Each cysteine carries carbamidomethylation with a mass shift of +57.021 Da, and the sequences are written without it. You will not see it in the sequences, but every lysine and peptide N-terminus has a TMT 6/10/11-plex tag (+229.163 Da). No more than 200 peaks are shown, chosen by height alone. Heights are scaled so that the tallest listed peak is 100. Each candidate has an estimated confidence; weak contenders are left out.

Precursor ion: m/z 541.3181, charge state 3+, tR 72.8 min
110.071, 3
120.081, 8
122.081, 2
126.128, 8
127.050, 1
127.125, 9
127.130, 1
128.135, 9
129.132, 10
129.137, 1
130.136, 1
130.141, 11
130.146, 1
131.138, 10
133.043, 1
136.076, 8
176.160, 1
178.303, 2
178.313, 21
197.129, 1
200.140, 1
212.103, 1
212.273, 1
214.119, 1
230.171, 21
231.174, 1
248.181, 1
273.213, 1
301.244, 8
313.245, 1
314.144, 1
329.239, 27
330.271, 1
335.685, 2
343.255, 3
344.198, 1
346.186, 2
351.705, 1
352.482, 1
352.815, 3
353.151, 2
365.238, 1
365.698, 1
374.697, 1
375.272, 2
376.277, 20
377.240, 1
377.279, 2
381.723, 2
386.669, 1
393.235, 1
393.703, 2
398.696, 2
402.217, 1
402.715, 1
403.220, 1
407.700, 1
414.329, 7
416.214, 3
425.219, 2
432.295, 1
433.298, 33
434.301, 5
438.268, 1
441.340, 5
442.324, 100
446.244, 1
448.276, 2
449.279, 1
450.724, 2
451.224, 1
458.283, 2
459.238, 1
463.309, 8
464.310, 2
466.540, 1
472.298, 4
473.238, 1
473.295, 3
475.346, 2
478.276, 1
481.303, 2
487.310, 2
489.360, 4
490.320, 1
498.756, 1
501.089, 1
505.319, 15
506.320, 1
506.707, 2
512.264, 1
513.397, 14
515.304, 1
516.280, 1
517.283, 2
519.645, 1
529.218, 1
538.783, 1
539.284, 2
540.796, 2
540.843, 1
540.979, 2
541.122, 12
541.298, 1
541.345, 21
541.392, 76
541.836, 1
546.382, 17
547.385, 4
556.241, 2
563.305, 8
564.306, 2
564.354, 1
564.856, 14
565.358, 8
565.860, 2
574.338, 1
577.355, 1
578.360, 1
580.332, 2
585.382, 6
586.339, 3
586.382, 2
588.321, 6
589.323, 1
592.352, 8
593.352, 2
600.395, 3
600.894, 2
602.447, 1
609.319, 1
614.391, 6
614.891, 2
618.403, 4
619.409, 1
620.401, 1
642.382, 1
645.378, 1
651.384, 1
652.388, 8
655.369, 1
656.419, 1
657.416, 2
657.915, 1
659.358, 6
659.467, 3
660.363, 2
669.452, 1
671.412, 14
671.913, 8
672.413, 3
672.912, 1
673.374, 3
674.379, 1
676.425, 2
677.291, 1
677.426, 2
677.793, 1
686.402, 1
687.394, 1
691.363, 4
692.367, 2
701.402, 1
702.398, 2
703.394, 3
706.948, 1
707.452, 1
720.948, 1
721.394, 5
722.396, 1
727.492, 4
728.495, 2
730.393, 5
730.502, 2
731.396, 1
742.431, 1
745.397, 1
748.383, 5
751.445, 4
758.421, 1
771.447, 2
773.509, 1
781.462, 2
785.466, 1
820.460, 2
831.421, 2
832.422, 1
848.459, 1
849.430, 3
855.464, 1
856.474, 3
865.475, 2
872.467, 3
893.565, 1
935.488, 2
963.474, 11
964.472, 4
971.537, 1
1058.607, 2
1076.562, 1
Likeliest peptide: FADQGTNLLGK (confidence 99%)
Modifications: only the fixed ones; Precursor error: +5.2 ppm; Share of listed intensity explained: 26%; Backbone bonds with an ion: 10 of 10; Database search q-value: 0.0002; Observed mass: 1620.932 Da; Order not shown by the fragments: none
Peak labels: 376.277 is y(1), 433.298 is y(2), 546.382 is y(3), 659.467 is y(4), 773.509 is y(5), 377.240 is b(1), 448.276 is b(2), 563.305 is b(3), 691.363 is b(4), 748.383 is b(5), 849.430 is b(6), 963.474 is b(7), 1076.562 is b(8), 831.421 is b(6)-H2O, 120.081 is immonium F, 230.171 is tag ion, 126.128 is reporter ion, 127.125 is reporter ion, 127.130 is reporter ion, 128.135 is reporter ion, 129.132 is reporter ion, 129.137 is reporter ion, 130.136 is reporter ion, 130.141 is reporter ion, 130.146 is reporter ion, 131.138 is reporter ion, 231.174 is tag ion 13C, 377.279 is y(1) 13C, 434.301 is y(2) 13C, 449.279 is b(2) 13C, 547.385 is y(3) 13C, 564.306 is b(3) 13C, 692.367 is b(4) 13C, 832.422 is b(6)-H2O 13C, 964.472 is b(7) 13C

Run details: The material is from Arabidopsis thaliana. Sample details: strain: Col-4; material: seedlings; genotype: wild type; medium: half-strength Murashige and Skoog, 1% sucrose, agar; fraction: 5. The protein sample was treated with trypsin for digestion. Measured on Orbitrap Fusion Lumos (HCD).